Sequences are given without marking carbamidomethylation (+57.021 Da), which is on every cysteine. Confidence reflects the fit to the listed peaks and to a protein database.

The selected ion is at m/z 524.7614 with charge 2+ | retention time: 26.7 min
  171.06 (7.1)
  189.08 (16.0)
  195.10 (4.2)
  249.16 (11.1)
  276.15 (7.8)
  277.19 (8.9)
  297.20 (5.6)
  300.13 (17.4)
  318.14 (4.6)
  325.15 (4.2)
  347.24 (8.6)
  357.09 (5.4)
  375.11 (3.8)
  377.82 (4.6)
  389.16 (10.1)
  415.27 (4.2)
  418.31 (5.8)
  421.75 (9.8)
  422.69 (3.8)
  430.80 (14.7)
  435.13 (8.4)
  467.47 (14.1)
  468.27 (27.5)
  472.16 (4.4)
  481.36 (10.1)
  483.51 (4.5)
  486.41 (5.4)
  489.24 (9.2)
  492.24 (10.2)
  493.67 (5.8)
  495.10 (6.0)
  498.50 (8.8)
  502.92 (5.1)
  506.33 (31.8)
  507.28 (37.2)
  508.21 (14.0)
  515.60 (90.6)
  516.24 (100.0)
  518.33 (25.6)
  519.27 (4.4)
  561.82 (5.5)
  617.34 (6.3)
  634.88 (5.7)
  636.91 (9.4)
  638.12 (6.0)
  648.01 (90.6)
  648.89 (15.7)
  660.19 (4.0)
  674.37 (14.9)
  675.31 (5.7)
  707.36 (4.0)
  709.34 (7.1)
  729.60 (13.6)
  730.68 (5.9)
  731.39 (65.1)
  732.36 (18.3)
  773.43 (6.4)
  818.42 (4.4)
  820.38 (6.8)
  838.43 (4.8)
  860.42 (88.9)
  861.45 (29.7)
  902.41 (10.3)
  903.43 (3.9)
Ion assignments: y2 (276.15), y3 (389.16), y4 (518.33), y5 (617.34), y6 (674.37), y7 (731.39), y8 (860.42), y8^2+ (430.80), y9^2+ (481.36), b2 (189.08), b3 (318.14), b4 (375.11), b7 (660.19), b8 (773.43), b9 (902.41), y8-H2O^2+ (421.75), b2-H2O (171.06), b3-H2O (300.13), b4-H2O (357.09), a4 (347.24), parent-H2O^2+ (516.24), y4 isotope (519.27), y6 isotope (675.31), y7 isotope (732.36), y8 isotope (861.45), b9 isotope (903.43)
Possible peptides:
* STEGGVEIEK - 99%
Mods: none | Elemental formula: C43H73N11O19 | Error: -0.2 ppm | Intensity explained: 49% | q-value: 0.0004 | Termini: one end was not made by the enzyme | Order taken from the database: none

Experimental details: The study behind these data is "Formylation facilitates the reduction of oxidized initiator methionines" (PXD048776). The sample was prepared from Escherichia coli. The sample: method: C18 nanoLC, Orbitrap Fusion Lumos, positive mode, DDA CID. Digestion of the proteins employed trypsin. Tandem mass spectra were obtained by CID. Fragments were measured at unit resolution, so match them within 0.5 m/z.